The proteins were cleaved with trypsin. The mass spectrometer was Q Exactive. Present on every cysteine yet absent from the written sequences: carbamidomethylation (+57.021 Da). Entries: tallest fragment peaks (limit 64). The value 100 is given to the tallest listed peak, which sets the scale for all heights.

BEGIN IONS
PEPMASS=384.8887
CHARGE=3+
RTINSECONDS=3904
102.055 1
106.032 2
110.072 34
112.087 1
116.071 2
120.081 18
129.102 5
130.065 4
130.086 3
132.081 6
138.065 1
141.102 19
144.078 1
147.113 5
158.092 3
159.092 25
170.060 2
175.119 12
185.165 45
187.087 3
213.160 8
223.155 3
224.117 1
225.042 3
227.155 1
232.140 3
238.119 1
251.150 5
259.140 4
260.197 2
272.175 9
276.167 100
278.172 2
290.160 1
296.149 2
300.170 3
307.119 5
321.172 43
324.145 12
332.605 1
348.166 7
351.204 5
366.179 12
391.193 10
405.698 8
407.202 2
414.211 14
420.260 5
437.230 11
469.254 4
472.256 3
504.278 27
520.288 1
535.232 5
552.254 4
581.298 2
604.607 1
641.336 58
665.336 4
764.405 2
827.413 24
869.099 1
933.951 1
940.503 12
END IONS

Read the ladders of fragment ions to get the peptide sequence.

At charge 3+, a precursor m/z of 384.8887 gives a neutral mass of 1151.644 Da.

The y series goes from the C-terminus, and its starting value is water plus a proton (19.018):
y1 175.119: +156.101 = R
y2 276.167: +101.048 = T
y3 391.193: +115.026 = D
y4 504.278: +113.085 = L/I
y5 641.336: +137.058 = H
y6 827.413: +186.077 = W
y7 940.503: +113.090 = L/I
Mass difference, last y ion to MH+: 212.15 = possibly L/I + V (order not shown)

From these steps alone: <212.15>LWHLDTR. Any L could be I.

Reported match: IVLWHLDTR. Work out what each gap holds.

IV weighs 212.152, for the gap of 212.15.
The whole peptide comes to 1151.645 Da, against 1151.644 measured.

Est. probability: 99%
Assigned peaks: y1+ 175.119 | y2+ 276.167 | y3+ 391.193 | y4+ 504.278 | y5+ 641.336 | y5++ 321.172 | y6+ 827.413 | y6++ 414.211 | y7+ 940.503 | y8++ 520.288 | b2+ 213.160 | y1-NH3+ 158.092 | y2-NH3+ 259.140 | y6-NH3++ 405.698 | a2+ 185.165 | internal-HL-CO 223.155 | internal-HL 251.150 | internal-LW-CO 272.175 | internal-WH-CO 296.149 | internal-LW 300.170 | internal-WH 324.145 | internal-HLD 366.179 | internal-LWH 437.230 | internal-WHLD 552.254 | immonium H 110.072 | immonium R-NH3 112.087 | immonium W 159.092